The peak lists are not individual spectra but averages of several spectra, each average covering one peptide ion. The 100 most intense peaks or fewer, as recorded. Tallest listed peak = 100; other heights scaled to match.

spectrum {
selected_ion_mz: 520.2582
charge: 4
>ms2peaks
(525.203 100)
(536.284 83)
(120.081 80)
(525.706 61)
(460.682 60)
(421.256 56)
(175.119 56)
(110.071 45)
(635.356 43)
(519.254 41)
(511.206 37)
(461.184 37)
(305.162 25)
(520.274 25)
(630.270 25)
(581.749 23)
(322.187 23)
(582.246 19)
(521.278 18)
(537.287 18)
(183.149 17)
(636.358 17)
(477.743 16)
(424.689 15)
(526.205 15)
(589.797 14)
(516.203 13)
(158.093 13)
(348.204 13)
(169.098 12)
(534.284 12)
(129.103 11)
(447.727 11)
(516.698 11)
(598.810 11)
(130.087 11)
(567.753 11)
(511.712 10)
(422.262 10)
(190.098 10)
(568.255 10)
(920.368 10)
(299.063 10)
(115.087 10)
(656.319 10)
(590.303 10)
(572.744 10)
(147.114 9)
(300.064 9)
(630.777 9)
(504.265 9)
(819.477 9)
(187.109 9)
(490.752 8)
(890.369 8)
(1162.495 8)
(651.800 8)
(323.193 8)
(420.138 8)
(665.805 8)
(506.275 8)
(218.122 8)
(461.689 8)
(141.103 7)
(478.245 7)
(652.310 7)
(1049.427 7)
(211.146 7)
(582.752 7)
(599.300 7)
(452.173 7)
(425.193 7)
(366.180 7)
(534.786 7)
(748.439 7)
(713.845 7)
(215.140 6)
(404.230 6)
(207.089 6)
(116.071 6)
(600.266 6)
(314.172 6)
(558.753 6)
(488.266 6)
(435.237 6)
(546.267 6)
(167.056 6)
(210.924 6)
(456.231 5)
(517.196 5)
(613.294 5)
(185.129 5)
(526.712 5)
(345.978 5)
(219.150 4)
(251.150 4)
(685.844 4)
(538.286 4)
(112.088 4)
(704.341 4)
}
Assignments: {"110.07": "immonium H", "112.09": "immonium R-NH3", "120.08": "immonium F", "141.10": "internal PA-CO", "158.09": "y1-NH3", "169.10": "internal PA", "175.12": "y1", "183.15": "a2", "185.13": "internal AI", "211.15": "b2", "218.12": "b4^2", "251.15": "internal LH", "305.16": "y2-NH3", "314.17": "internal VDV", "322.19": "y2", "323.19": "y2 13C", "348.20": "b3", "404.23": "y3-NH3", "421.26": "y3", "422.26": "y3 13C", "435.24": "b4", "452.17": "b8-NH3^2", "460.68": "b8^2", "461.18": "b8^2 13C", "461.69": "b8^2 13C2", "488.27": "b5-H2O", "506.28": "b5", "516.20": "b9-H2O^2", "516.70": "b9-NH3^2", "517.20": "b9-NH3^2 13C", "525.20": "b9^2", "525.71": "b9^2 13C", "526.21": "b9^2 13C2", "526.71": "b9^2 13C3", "536.28": "y4", "537.29": "y4 13C", "538.29": "y4 13C2", "572.74": "b10-H2O^2", "581.75": "b10^2", "582.25": "b10^2 13C", "582.75": "b10^2 13C2", "630.27": "b11^2", "630.78": "b11^2 13C", "635.36": "y5", "636.36": "y5 13C", "656.32": "y11^2", "665.81": "b12^2", "704.34": "y12-H2O^2", "748.44": "y6", "819.48": "y7", "920.37": "b8", "1049.43": "b9", "1162.50": "b10"}
Best hit: PLHSAFNDEIPAIVDVFR and a potassium ion in place of a proton (+37.956 Da), position not fixed by the fragments
Estimated confidence: 99%
Source protein: Gamma-aminobutyraldehyde dehydrogenase (patD, P77674); Organism: Escherichia coli

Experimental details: This one is from Escherichia coli. Fragmentation was done with HCD.